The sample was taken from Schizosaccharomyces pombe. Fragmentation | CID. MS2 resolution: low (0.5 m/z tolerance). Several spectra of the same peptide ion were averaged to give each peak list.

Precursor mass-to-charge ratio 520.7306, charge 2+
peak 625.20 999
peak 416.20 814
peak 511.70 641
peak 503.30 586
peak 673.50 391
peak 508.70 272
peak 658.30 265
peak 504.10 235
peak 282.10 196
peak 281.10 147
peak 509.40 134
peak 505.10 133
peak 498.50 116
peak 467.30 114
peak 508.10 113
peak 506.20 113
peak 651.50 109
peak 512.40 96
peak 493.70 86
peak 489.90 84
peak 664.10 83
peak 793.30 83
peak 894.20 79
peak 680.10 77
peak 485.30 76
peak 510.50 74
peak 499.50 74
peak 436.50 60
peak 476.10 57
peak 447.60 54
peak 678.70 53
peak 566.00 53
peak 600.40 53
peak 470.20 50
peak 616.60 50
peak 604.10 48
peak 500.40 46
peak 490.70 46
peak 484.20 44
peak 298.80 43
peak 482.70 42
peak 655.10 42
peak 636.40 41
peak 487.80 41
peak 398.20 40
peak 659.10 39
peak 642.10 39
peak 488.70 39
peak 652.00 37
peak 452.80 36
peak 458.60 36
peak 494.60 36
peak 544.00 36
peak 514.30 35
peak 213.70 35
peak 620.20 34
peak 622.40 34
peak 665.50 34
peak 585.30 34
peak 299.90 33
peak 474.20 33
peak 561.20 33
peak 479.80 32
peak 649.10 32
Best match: IM(+15.99)C(+57.02)GFPATGA [90%]
Elemental formula: C44H69N11O14S2
Share of listed intensity explained: 34%
Cleavages seen: 3 of 9
Order not shown by the fragments: I1-C3, G4-F5, P6-A7, T8-A10
What each peak is:
y5-H2O 398.20
y5 416.20
precursor-H2O++ 511.70
y7 620.20
b5 625.20
b7 793.30